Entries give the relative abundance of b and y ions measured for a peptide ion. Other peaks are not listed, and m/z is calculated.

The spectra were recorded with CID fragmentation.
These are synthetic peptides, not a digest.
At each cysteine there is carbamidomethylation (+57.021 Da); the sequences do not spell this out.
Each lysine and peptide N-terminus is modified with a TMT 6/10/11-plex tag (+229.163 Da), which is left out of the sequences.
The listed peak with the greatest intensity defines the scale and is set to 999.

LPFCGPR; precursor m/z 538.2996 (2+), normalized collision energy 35
175.119 20 y1
329.193 40 y3
343.254 330 b1
440.307 10 b2
489.224 20 y4
587.375 70 b3
636.292 20 y5
733.345 999 y6
747.406 120 b4
804.428 120 b5
901.480 20 b6

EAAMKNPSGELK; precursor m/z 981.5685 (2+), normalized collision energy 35
359.213 130 b1
376.276 380 y1
430.250 90 b2
487.279 20 y7^2
489.360 290 y2
501.287 170 b3
552.318 50 b6^2
600.844 20 b7^2
618.402 70 y3
632.328 130 b4
644.360 10 b8^2
665.908 90 y8^2
672.871 50 b9^2
675.424 220 y4
731.429 140 y9^2
737.392 320 b10^2
762.456 130 y5
766.947 160 y10^2
793.934 210 b11^2
802.466 789 y11^2
859.509 999 y6
989.585 210 b5
1103.628 799 b6
1200.681 30 b7
1287.713 90 b8
1330.809 180 y8
1344.735 70 b9
1461.850 100 y9
1473.777 250 b10
1532.887 80 y10
1586.861 280 b11
1603.924 190 y11

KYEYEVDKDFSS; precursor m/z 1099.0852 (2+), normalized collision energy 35
587.428 100 b1
693.371 30 b7^2
750.491 50 b2
812.435 350 y5
872.000 100 b8^2
879.534 110 b3
927.462 50 y6
929.514 999 b9^2
1003.048 180 b10^2
1026.531 70 y7
1042.597 50 b4
1046.564 220 b11^2
1155.573 30 y8
1171.640 120 b5
1270.708 50 b6
1318.636 70 y9
1385.735 430 b7
1447.679 30 y10
1610.742 70 y11

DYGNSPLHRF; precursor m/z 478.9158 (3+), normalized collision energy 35
166.086 52 y1
230.127 207 y3^2
286.669 17 y4^2
322.187 189 y2
335.195 999 y5^2
345.197 172 b1
378.711 344 y6^2
435.733 52 y7^2
459.246 723 y3
464.243 344 y8^2
508.260 155 b2
545.775 103 y9^2
557.280 103 b8^2
565.282 293 b3
572.330 344 y4
635.331 189 b9^2
669.383 999 y5
679.325 706 b4
756.415 69 y6
766.357 482 b5
976.494 52 b7

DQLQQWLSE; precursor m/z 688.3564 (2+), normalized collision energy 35
235.092 354 y2
345.197 64 b1
348.177 258 y3
473.256 32 b2
534.256 387 y4
586.340 161 b3
662.314 290 y5
714.398 516 b4
790.373 97 y6
842.457 902 b5
1028.536 805 b6
1031.516 32 y8
1141.620 999 b7

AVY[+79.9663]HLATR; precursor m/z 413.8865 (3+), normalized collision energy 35
175.119 60 y1
230.648 20 y4^2
276.167 80 y2
299.177 60 y5^2
301.207 30 b1
347.204 500 y3
390.686 999 b4^2
400.276 80 b2
420.692 10 y6^2
447.228 220 b5^2
460.288 480 y4
470.226 40 y7^2
482.746 70 b6^2
533.270 30 b7^2
597.347 30 y5
643.305 70 b3
780.364 80 b4

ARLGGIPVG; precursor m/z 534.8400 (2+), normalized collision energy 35
175.108 20 y2
272.160 390 y3
301.207 10 b1
314.211 20 b4^2
342.721 170 b5^2
385.245 400 y4
399.263 240 b6^2
447.790 999 b7^2
457.308 30 b2
497.324 869 b8^2
627.414 10 b4
684.435 70 b5
768.473 40 y8
797.519 649 b6
894.572 10 b7